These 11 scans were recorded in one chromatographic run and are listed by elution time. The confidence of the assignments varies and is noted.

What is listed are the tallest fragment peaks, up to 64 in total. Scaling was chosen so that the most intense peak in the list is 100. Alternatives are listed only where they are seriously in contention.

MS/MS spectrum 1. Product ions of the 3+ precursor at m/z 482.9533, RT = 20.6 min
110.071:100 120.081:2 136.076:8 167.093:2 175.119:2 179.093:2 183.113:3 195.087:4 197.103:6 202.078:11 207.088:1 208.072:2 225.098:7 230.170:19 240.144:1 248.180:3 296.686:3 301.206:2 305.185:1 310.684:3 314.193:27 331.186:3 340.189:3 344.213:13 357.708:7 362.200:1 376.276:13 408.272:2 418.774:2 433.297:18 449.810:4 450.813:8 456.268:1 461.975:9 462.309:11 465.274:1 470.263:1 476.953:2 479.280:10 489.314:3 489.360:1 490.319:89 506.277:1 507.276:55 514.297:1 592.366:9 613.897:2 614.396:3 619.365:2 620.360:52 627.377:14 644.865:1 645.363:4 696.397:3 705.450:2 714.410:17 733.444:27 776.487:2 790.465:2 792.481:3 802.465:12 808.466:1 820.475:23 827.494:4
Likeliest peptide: [TMT6plex]-NYIISHGGK[TMT6plex] (confident)
Modified residues: a TMT 6/10/11-plex tag on the N-terminus and a TMT 6/10/11-plex tag on K9
Elemental formula: C60[13C]8H109N15[15N]2O17
Monoisotopic mass: 1445.8396 Da
Share of listed intensity explained: 83%
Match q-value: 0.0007
Cleavage: one end was not made by the enzyme
Fragment matches: 110.071 imm H; 136.076 imm Y; 167.093 internal HG-CO; 195.087 internal HG; 197.103 internal SH-CO; 207.088 internal SH-H2O; 225.098 internal SH; 230.170 intact tag; 314.193 y4^2+; 344.213 b1; 357.708 y5^2+; 376.276 y1; 433.297 y2; 470.263 b6-H2O^2+; 476.953 parent-H2O^3+; 490.319 y3; 507.276 b2; 592.366 a3; 620.360 b3; 627.377 y4; 696.397 y5-H2O; 705.450 a4; 714.410 y5; 733.444 b4; 792.481 a5; 802.465 b5-H2O; 820.475 b5; 827.494 y6

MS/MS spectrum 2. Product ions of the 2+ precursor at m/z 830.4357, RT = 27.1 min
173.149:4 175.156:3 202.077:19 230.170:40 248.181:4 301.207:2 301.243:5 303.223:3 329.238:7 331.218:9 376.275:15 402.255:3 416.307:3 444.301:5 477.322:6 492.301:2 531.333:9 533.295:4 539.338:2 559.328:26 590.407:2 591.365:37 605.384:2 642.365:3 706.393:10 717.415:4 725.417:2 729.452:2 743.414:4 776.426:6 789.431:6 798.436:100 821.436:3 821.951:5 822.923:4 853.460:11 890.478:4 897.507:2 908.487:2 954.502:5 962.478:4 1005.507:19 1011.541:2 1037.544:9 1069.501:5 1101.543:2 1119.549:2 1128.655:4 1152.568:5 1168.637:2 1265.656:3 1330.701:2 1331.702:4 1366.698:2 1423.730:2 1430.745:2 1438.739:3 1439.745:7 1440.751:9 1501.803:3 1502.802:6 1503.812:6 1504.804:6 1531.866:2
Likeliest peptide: [TMT6plex]-TLDM[Oxidation]TFN[Deamidated]NTK[TMT6plex] (confident)
Modified residues: a TMT 6/10/11-plex tag on the N-terminus, oxidation on M4, deamidation on N7 and a TMT 6/10/11-plex tag on K10
Elemental formula: C66[13C]8H120N14[15N]2O24S
Monoisotopic mass: 1658.8591 Da
Share of listed intensity explained: 68%
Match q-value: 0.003
Fragment matches: 230.170 intact tag; 303.223 a1; 331.218 b1; 376.275 y1; 416.307 a2; 444.301 b2; 477.322 y2; 531.333 a3; 559.328 b3; 591.365 y3; 642.365 b4-CH4SO; 706.393 y4; 743.414 b5-CH4SO; 798.436 parent-CH4SO^2+; 821.436 parent-H2O^2+; 853.460 y5; 890.478 b6-CH4SO; 954.502 y6; 1005.507 b7-CH4SO; 1037.544 y7-CH4SO; 1069.501 b7; 1101.543 y7; 1119.549 b8-CH4SO; 1152.568 y8-CH4SO; 1265.656 y9-CH4SO

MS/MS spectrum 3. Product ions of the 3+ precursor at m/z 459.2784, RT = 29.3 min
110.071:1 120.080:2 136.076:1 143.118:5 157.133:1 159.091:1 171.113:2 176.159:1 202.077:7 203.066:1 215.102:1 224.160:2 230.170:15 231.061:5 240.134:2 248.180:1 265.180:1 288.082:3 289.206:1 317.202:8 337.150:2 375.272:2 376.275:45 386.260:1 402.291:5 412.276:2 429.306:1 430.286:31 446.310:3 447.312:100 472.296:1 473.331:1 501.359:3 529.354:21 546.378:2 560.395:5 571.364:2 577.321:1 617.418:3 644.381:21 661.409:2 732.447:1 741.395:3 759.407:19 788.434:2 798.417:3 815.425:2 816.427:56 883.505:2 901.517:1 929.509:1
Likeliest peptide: [TMT6plex]-SLVDN[Deamidated]GLAK[TMT6plex] (confident)
Modified residues: a TMT 6/10/11-plex tag on the N-terminus, deamidation on N5 and a TMT 6/10/11-plex tag on K9
Elemental formula: C55[13C]8H108N12[15N]2O19
Monoisotopic mass: 1374.8124 Da
Share of listed intensity explained: 90%
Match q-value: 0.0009
Fragment matches: 143.118 internal GL-CO; 171.113 internal GL; 203.066 internal DN[Deamidated]-CO; 215.102 internal VD; 224.160 y2^2+; 230.170 intact tag; 231.061 internal DN[Deamidated]; 288.082 internal DN[Deamidated]G; 289.206 a1; 317.202 b1; 376.275 y1; 402.291 a2; 412.276 b2-H2O; 430.286 b2; 447.312 y2; 501.359 a3; 529.354 b3; 560.395 y3; 617.418 y4; 644.381 b4; 732.447 y5; 741.395 b5-H2O; 759.407 b5; 788.434 a6; 798.417 b6-H2O; 816.427 b6; 901.517 a7; 929.509 b7

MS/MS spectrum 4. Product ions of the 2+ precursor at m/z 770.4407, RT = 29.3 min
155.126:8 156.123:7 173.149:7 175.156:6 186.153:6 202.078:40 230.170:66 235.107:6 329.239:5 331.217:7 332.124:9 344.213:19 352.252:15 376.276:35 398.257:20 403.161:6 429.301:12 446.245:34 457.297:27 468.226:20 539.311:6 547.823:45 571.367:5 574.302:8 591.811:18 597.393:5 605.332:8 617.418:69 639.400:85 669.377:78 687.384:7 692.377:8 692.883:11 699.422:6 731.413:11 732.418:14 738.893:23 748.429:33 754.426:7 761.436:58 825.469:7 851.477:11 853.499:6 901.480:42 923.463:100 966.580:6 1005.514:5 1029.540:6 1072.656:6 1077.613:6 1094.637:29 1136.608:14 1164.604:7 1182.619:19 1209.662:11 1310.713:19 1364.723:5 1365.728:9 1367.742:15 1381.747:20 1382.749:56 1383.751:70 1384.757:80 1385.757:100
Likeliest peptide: [TMT6plex]-TDQLVDGAIK[TMT6plex] with a sodium ion in place of a proton (+21.982 Da) (unlocalised) (probable)
Fragment matches: 230.170 intact tag; 331.217 b1; 376.276 y1; 446.245 b2; 539.311 y8-NH3^2+; 547.823 y8^2+; 574.302 b3; 605.332 y9^2+; 617.418 y4; 669.377 b4-H2O; 687.384 b4; 754.426 y5; 761.436 parent-H2O^2+; 853.499 y6; 923.463 b6; 966.580 y7; 1077.613 y8-NH3; 1094.637 y8; 1136.608 a9; 1164.604 b9; 1209.662 y9

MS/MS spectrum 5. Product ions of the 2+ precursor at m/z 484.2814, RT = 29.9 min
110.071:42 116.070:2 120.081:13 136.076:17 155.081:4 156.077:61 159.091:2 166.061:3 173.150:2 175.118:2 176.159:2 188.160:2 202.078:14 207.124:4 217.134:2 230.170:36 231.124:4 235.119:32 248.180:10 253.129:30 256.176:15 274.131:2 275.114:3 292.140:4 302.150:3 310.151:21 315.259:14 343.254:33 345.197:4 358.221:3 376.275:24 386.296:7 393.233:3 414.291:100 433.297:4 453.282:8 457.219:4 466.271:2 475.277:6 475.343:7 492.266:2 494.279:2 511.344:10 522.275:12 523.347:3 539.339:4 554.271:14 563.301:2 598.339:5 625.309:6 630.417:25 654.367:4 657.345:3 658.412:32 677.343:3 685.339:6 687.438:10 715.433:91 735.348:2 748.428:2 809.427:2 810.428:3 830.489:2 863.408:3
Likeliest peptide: [TMT6plex]-LAPFGPH (confident)
Modified residues: a TMT 6/10/11-plex tag on the N-terminus
Elemental formula: C44[13C]4H71N10[15N]O10
Monoisotopic mass: 966.5490 Da
Share of listed intensity explained: 75%
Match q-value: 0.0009
Cleavage: one end was not made by the enzyme
Fragment matches: 110.071 imm H; 120.081 imm F; 155.081 internal GP; 156.077 y1; 230.170 intact tag; 235.119 y2-H2O; 253.129 y2; 292.140 y3-H2O; 302.150 internal PFG; 310.151 y3; 315.259 a1; 343.254 b1; 386.296 a2; 414.291 b2; 457.219 y4; 475.277 parent-H2O^2+; 511.344 b3; 554.271 y5; 625.309 y6; 630.417 a4; 658.412 b4; 687.438 a5; 715.433 b5

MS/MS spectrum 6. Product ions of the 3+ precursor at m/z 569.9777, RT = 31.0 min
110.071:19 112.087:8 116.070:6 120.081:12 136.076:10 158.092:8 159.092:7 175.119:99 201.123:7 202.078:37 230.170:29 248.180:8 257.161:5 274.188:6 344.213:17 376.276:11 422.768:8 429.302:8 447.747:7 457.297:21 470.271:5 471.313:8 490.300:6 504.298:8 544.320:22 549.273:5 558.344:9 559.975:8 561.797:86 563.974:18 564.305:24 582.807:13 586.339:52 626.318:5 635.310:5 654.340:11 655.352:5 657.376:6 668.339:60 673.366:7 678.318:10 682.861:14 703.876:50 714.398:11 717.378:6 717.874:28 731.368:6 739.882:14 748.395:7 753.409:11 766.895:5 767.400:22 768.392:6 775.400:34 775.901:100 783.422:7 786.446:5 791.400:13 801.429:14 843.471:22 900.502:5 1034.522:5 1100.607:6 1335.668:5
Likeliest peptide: [TMT6plex]-NLEAGSVLEGNVVR plus a sodium ion in place of a proton (+21.982 Da), site not determined (probable)
Fragment matches: 112.087 imm R-NH3; 158.092 y1-NH3; 175.119 y1; 230.170 intact tag; 257.161 y2-NH3; 274.188 y2; 344.213 b1; 429.302 a2; 457.297 b2; 470.271 y4-NH3; 544.320 y5; 558.344 a3; 561.797 y11^2+; 563.974 parent-H2O^3+; 564.305 parent-NH3^3+; 586.339 b3; 626.318 y12^2+; 657.376 b4; 678.318 y6-NH3; 682.861 y13^2+; 714.398 b5; 783.422 b6-H2O; 791.400 y7-NH3; 801.429 b6; 900.502 b7; 1034.522 y10-NH3; 1335.668 b11

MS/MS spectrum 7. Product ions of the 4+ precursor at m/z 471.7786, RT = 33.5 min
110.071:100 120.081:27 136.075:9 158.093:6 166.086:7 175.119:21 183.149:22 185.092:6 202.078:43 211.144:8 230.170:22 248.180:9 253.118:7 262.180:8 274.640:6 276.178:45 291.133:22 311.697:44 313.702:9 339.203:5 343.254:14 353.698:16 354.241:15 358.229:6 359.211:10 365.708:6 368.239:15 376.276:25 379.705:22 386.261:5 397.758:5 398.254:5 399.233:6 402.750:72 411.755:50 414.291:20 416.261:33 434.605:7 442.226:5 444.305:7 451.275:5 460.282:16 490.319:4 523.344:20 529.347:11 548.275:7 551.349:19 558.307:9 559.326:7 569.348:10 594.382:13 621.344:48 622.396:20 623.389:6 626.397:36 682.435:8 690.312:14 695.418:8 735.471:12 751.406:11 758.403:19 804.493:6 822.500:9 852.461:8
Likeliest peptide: [TMT6plex]-LAHAISPIEN[Ammonia-loss]PIQIR (likely)
Fragment matches: 110.071 imm H; 158.093 y1-NH3; 175.119 y1; 183.149 internal PI-CO; 185.092 internal SP; 211.144 internal PI; 230.170 intact tag; 276.178 b3^2+; 311.697 b4^2+; 313.702 y5^2+; 339.203 internal PIQ; 343.254 b1; 353.698 y6-NH3^2+; 368.239 b5^2+; 398.254 y3-H2O; 399.233 y3-NH3; 402.750 b6-H2O^2+; 411.755 b6^2+; 414.291 b2; 416.261 y3; 451.275 b7-H2O^2+; 460.282 b7^2+; 529.347 y4; 551.349 b3; 621.344 b10-NH3^2+; 626.397 y5; 735.471 b5; 804.493 b6-H2O; 822.500 b6; 852.461 y7

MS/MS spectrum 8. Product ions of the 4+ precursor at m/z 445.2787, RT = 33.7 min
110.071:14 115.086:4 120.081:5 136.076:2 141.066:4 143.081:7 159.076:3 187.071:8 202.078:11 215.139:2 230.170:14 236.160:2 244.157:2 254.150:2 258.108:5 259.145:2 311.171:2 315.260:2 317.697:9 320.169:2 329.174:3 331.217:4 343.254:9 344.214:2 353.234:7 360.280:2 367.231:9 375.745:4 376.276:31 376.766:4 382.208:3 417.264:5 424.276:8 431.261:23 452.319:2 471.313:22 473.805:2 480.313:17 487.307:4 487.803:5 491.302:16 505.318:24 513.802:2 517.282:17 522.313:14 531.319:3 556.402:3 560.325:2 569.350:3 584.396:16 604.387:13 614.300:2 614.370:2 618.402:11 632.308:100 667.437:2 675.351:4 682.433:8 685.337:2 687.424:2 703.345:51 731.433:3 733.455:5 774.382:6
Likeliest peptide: [TMT6plex]-LHPGVQLSVLEK[TMT6plex] (confident)
Modified residues: a TMT 6/10/11-plex tag on the N-terminus and a TMT 6/10/11-plex tag on K12
Elemental formula: C76[13C]8H142N18[15N]2O21
Monoisotopic mass: 1777.0867 Da
Share of listed intensity explained: 35%
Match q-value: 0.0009
Cleavage: one end was not made by the enzyme
Fragment matches: 110.071 imm H; 230.170 intact tag; 244.157 y2-H2O^2+; 254.150 internal PGV; 315.260 a1; 317.697 b4^2+; 343.254 b1; 367.231 b5^2+; 376.276 y1; 382.208 internal PGVQ; 431.261 b6^2+; 452.319 a2; 480.313 b2; 487.307 y2-H2O; 487.803 b7^2+; 505.318 y2; 522.313 b8-H2O^2+; 531.319 b8^2+; 618.402 y3; 733.455 b5

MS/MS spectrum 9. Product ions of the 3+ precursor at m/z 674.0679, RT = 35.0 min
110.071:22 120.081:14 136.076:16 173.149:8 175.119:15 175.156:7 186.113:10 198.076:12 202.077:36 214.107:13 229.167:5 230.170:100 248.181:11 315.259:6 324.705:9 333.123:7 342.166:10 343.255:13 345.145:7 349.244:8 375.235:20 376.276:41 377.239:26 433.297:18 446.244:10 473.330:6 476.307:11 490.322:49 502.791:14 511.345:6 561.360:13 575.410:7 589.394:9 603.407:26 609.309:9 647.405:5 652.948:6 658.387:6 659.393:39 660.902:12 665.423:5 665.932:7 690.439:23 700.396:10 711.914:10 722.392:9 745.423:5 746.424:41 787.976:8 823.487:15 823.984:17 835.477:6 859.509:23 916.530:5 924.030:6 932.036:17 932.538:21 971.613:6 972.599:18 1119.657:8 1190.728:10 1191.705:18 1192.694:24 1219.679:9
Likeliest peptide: [TMT6plex]-TN[Deamidated]YILQK[TMT6plex]PLDLSR (possible)
Fragment matches: 136.076 imm Y; 175.119 y1; 230.170 intact tag; 375.235 y3; 446.244 b2; 609.309 b3; 660.902 b7^2+; 700.396 y6; 722.392 b4; 787.976 y11^2+; 823.487 b10^2+; 823.984 b10^2+ iso1; 835.477 b5

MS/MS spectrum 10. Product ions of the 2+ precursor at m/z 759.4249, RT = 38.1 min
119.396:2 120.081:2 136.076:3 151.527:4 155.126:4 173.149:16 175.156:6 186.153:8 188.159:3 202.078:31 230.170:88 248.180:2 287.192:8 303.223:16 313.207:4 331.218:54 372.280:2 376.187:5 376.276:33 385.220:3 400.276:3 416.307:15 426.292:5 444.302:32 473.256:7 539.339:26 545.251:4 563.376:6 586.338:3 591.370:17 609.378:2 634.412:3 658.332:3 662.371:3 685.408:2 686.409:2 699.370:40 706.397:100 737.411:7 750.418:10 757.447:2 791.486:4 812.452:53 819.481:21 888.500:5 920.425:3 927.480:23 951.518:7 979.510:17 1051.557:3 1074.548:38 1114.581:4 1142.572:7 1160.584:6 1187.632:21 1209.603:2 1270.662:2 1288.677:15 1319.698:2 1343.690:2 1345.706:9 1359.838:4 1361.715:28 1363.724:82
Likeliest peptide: [TMT6plex]-TIFDIC[Carbamidomethyl]YK[TMT6plex] (confident)
Modified residues: a TMT 6/10/11-plex tag on the N-terminus, carbamidomethylation on C6 and a TMT 6/10/11-plex tag on K8
Elemental formula: C65[13C]8H114N12[15N]2O18S
Monoisotopic mass: 1516.8365 Da
Share of listed intensity explained: 68%
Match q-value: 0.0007
Cleavage: one end was not made by the enzyme
Fragment matches: 120.081 imm F; 136.076 imm Y; 230.170 intact tag; 303.223 a1; 331.218 b1; 376.187 internal IFD; 376.276 y1; 416.307 a2; 426.292 b2-H2O; 444.302 b2; 539.339 y2; 563.376 a3; 591.370 b3; 699.370 y3; 706.397 b4; 750.418 parent-H2O^2+; 791.486 a5; 812.452 y4; 819.481 b5; 927.480 y5; 951.518 a6; 979.510 b6; 1074.548 y6; 1114.581 a7; 1142.572 b7; 1187.632 y7

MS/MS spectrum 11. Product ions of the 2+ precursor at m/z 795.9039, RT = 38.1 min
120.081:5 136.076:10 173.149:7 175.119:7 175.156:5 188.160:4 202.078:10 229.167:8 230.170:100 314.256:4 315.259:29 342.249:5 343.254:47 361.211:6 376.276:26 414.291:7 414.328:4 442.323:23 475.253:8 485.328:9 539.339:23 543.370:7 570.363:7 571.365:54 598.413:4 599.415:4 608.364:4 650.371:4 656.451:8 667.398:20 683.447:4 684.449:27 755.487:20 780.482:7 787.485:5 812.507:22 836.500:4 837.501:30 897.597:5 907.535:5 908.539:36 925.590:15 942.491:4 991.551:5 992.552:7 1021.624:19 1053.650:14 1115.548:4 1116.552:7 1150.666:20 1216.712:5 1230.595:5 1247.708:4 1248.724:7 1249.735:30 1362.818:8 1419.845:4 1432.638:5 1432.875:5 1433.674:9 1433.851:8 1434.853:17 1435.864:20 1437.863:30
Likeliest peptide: [TMT6plex]-MNPIQEYFYR at M+1 (possible)
Fragment matches: 120.081 imm F; 136.076 imm Y; 175.119 y1; 230.170 intact tag; 361.211 b1; 475.253 b2; 942.491 b6; 1115.548 y8; 1116.552 y8 iso1

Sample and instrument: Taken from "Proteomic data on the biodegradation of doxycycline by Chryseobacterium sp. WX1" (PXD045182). Biological source: Chryseobacterium sp. P567. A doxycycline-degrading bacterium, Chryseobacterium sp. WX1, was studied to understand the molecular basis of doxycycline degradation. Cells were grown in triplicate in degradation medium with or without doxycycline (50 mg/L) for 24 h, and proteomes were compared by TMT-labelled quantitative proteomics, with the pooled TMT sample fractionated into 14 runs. Recorded for this sample: strain: WX1; material: cells; time: 24 h; medium: doxycycline degradation medium. Protein digestion was performed with trypsin. Precursors were fragmented using HCD; instrument: Orbitrap Exploris 480.